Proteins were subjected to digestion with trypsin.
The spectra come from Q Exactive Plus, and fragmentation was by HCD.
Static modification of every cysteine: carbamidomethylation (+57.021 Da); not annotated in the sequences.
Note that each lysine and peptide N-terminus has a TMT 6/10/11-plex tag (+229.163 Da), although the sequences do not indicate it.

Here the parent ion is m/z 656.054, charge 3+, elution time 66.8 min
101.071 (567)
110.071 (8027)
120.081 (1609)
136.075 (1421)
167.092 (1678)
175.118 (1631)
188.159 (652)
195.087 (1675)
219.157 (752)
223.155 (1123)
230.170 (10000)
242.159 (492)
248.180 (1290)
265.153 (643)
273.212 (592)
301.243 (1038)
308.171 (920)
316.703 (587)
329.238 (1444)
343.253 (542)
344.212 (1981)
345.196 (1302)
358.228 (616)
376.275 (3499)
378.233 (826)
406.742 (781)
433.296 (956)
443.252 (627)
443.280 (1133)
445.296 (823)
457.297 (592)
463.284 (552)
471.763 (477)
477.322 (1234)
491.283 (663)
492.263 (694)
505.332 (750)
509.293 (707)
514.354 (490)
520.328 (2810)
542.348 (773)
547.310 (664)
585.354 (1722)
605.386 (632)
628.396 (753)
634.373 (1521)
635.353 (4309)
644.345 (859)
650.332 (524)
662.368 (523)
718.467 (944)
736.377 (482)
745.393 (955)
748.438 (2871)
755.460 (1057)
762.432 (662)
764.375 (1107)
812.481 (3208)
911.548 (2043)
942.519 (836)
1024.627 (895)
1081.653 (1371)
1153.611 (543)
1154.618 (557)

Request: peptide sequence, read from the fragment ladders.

Given a precursor m/z of 656.054 and a charge of 3+, the neutral mass equals 1965.140 Da.

y ladder (C-terminus first), start = water + proton (19.018):
y1 376.275: +357.257 = K(+229.16)
y2 433.296: +57.021 = G
y3 520.328: +87.032 = S
y4 635.353: +115.025 = D
y5 748.438: +113.085 = L/I
y7 942.519: +194.081 = a gap that fits G + H (order open)
Beyond the last y ion, up to the whole peptide (MH+): 1023.63 = residues not identified by this step

b ladder, read from the N-terminal end, beginning with a proton (1.007):
b1 329.238: +328.231 = V with the terminal +229.16
b2 443.280: +114.042 = N
b3 542.348: +99.068 = V
b5 755.460: +213.112 = a gap that fits G + R, or N + V (order open)
b6 812.481: +57.021 = G
b7 911.548: +99.067 = V
b8 1024.627: +113.079 = L/I
b9 1081.653: +57.026 = G

The complement of y 748.438 lies 137.06 from b 1081.653: H

What the steps support is VNV(213.112 Da)GVLGHLDSGK; they leave the rest open. Each L may be isoleucine.

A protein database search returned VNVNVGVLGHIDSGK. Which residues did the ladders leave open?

NV weighs 213.111, for the gap of 213.112.
Its calculated mass is 1965.141 Da, and the precursor gives 1965.140.

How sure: 99%
Ion assignments:
H immonium: 110.071
int GH-CO: 167.092
int GH: 195.087
whole tag: 230.170
a(1): 301.243
int LGH: 308.171
b(1): 329.238
y(1): 376.275
y(2): 433.296
y(6)++: 443.252
b(2): 443.280
y(7)++: 471.763
a(3): 514.354
y(3): 520.328
b(3): 542.348
y(4): 635.353
y(5): 748.438
b(5): 755.460
y(13)++: 762.432
b(6): 812.481
b(7): 911.548
y(7): 942.519
b(8): 1024.627
b(9): 1081.653